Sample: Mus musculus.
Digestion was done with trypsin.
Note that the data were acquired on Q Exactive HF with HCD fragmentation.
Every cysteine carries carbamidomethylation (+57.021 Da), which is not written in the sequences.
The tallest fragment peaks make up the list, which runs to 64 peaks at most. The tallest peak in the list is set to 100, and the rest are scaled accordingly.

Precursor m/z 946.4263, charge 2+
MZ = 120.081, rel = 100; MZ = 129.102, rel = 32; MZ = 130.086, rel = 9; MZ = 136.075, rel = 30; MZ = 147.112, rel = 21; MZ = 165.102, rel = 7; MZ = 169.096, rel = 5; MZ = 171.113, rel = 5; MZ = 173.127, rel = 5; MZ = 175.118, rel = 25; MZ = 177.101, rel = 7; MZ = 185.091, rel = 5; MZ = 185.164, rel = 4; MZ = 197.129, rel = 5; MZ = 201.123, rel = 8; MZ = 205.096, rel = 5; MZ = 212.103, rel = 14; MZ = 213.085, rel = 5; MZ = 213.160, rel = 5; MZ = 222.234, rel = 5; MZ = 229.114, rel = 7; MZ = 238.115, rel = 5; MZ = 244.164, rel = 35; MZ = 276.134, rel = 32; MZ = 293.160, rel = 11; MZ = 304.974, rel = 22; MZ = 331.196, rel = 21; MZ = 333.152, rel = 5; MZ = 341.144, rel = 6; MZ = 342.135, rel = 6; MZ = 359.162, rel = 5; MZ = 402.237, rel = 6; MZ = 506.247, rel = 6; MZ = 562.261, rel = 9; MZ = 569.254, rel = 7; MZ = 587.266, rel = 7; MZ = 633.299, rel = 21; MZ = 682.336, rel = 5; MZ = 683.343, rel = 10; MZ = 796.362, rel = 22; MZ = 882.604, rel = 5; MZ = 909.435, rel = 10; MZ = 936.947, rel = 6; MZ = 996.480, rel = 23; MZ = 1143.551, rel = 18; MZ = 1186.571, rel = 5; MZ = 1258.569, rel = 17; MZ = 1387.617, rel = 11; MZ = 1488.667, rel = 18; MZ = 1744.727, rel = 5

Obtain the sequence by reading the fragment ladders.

A neutral mass of 1890.838 Da follows from the precursor at m/z 946.4263 with charge 2+.

y series from the C-terminal end, starting value H2O + H+ (19.018):
y1 147.112: +128.094 = K
y2 244.164: +97.052 = P
y3 331.196: +87.032 = S
y4 402.237: +71.041 = A
y5 562.261: +160.024 = C(+57.02)
y6 633.299: +71.038 = A
y7 796.362: +163.063 = Y
y8 909.435: +113.073 = L/I
y9 996.480: +87.045 = S
y10 1143.551: +147.071 = F
y11 1258.569: +115.018 = D
y12 1387.617: +129.048 = E
y13 1488.667: +101.050 = T
Interval from the last y ion to the full peptide (MH+): 403.18 = a gap, left open

Partial sequence: [403.18 Da]TEDFSLYACASPK. Mass does not tell L from I, so L stands for either.

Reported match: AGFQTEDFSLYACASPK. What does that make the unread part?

The gap of 403.18 is AGFQ, calculated 403.186.
Whole peptide: calculated 1890.846 Da, measured 1890.838.

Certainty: 0.99
Peaks accounted for: 147.11: y1, 244.16: y2, 331.20: y3, 402.24: y4, 562.26: y5, 633.30: y6, 796.36: y7, 909.44: y8, 996.48: y9, 1143.55: y10, 1258.57: y11, 1387.62: y12, 1488.67: y13, 276.13: b3, 129.10: y1-H2O, 130.09: y1-NH3, 173.13: internal-SL-CO, 177.10: internal-GF-CO, 185.09: internal-SP, 201.12: internal-SL, 205.10: internal-GF, 333.15: internal-GFQ, 120.08: imm(F), 136.08: imm(Y)